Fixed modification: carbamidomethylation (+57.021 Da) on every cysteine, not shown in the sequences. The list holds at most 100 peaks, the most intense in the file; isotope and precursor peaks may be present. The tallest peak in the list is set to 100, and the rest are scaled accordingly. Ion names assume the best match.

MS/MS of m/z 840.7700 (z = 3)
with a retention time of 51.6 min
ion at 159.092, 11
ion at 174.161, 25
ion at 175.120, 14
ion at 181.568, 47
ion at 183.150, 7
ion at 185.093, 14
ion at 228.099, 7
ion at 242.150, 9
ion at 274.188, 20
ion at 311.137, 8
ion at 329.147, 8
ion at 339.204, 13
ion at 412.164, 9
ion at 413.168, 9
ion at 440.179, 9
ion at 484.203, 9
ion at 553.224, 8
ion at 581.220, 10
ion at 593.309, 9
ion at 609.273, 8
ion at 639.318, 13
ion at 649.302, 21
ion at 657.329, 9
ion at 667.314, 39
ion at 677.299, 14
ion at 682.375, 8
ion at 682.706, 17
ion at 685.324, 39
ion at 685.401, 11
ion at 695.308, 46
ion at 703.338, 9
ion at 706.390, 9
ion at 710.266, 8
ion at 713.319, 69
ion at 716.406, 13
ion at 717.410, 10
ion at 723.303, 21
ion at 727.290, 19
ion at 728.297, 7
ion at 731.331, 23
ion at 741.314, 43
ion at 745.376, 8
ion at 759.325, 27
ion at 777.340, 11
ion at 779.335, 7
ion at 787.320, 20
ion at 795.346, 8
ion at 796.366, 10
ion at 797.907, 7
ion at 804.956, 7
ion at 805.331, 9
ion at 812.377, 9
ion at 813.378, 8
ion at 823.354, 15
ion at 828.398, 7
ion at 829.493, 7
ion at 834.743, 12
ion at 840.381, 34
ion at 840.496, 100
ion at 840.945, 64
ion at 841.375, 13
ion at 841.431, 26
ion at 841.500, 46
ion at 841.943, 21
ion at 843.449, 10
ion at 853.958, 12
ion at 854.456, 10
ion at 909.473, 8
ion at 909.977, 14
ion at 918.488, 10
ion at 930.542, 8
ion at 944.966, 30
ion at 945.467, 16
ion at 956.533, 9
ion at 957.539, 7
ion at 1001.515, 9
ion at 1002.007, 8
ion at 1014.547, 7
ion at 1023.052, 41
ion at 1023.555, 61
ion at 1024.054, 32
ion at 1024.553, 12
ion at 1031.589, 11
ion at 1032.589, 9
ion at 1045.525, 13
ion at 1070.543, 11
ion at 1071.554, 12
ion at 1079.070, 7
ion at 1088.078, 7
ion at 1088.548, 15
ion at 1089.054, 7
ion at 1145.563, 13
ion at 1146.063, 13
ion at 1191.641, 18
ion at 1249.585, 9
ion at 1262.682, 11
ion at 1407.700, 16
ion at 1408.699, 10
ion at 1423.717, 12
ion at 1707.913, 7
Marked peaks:
- 593.309: y5
- 706.390: y6
- 843.449: y7
- 956.533: y8
- 1071.554: y9
- 1423.717: y12
- 853.958: y14++
- 1023.052: y17++
- 703.338: y12-H2O++
- 1014.547: y17-NH3++
- 1079.070: y18-NH3++
- 228.099: b3-H2O
- 329.147: b4-H2O
- 909.473: b9-H2O
- 854.456: y14++ iso1
- 957.539: y8 iso1
- 1023.555: y17++ iso1
- 1024.054: y17++ iso2
- 1024.553: y17++ iso3
Peptide: GSTTEPIQLK(ac)NTHDLHLRPGTY
Certainty: 90%
Mods: acetylation on K10
Formula: C110H174N32O36
Calculated mass: 2519.2769 Da
Mass error: +4.5 ppm
Bond coverage: 8 of 21
Precursor neutral mass: 2519.288 Da
Order not shown by the fragments: G1-E5, P6-Q8, L9-K10, N11-H13, R18-Y22

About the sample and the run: The sample material stems from Saccharomyces cerevisiae. Conditions of this sample: material: cells; medium: medium lacking leucine and uracil. Protein cleavage by trypsin. The instrument in this experiment was Orbitrap Eclipse; ions were fragmented by HCD.